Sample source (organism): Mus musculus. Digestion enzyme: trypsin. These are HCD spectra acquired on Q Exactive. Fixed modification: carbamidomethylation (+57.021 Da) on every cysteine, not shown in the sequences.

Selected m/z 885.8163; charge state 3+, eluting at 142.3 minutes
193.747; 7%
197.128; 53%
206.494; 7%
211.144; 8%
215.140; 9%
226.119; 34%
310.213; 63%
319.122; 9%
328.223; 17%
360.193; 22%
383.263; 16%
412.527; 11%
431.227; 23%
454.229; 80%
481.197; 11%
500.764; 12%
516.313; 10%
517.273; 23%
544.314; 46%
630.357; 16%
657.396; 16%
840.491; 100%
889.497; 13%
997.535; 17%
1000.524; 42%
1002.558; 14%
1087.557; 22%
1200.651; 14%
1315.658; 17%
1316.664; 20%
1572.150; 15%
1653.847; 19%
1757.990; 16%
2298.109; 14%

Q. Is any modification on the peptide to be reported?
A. None to report.

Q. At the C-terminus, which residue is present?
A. Lysine, symbol K.

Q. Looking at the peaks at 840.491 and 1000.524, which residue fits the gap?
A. Gap of 160.033 observed, consistent with residue mass 160.031 for cysteine (C) with carbamidomethylation.

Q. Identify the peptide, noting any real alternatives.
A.
#1 LTLMPVYALPQLDLSCPLLQQNK (confidence 99%)

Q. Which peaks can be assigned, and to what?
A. 840.491 y7 | 454.229 int(PQLD) | 310.213 b3-H2O | 197.128 b2-H2O | 544.314 int(PVYAL) | 1000.524 y8 | 226.119 int(PQ) | 517.273 y4 | 431.227 int(PVYA) | 360.193 int(PVY) | 1087.557 y9 | 1316.664 y11 iso1 | 1653.847 y14 | 1315.658 y11 | 328.223 b3 | 630.357 y5 | 1002.558 b9 | 1200.651 y10 | 889.497 b8 | 500.764 y8++ | 215.140 b2 | 211.144 int(LP)

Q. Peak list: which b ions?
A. b2, b3, b8 and b9.

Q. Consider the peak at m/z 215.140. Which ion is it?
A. Peak m/z 215.140 -> b2: the first 2 residues (LT), charge 1+.